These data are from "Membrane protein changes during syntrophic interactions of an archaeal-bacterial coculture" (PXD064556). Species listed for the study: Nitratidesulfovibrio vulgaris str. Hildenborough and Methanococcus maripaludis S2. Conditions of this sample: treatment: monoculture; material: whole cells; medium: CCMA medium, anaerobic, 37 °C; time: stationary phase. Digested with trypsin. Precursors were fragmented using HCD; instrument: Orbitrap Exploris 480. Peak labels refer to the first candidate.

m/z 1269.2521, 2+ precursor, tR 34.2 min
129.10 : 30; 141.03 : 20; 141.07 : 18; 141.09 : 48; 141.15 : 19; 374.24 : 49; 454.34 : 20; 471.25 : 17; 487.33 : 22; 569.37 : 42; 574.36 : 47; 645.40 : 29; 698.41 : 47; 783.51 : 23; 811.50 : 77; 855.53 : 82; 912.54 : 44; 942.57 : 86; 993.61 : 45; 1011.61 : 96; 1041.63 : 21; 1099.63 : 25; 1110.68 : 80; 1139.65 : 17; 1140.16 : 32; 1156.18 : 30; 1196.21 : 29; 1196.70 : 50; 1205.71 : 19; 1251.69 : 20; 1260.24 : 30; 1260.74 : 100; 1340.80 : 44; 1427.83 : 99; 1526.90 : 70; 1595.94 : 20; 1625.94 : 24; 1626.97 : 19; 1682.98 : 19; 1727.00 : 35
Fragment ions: y3 (374.24), y4 (487.33), y5 (574.36), y6 (645.40), y8 (855.53), y9 (942.57), y10 (1041.63), y13 (1340.80), y14 (1427.83), y15 (1526.90), y17 (1727.00), b4 (454.34), b5 (569.37), b6 (698.41), b7 (811.50), b8 (912.54), b9 (1011.61), b10 (1110.68), b15 (1595.94), b16 (1682.98), b22(2+) (1139.65), b23(2+) (1196.21), y1-H2O (129.10), y23-NH3(2+) (1196.70), b9-H2O (993.61), precursor-H2O(2+) (1260.24), precursor-NH3(2+) (1260.74), internal-ILDE (471.25), b22(2+) M+1 (1140.16)
Candidate: KVILDEITVVSGNKVSPLASINLK
Match probability: 99%
Other candidates: none
Elemental formula: C114H201N29O35
Monoisotopic mass: 2536.4840 Da
Intensity explained: 84%
Backbone bonds with an ion: 17 of 23
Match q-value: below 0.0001
From protein: Putative (R)-citramalate synthase CimA (cimA, Q6LYH3)
Position in protein: 375-398
Organism: Methanococcus maripaludis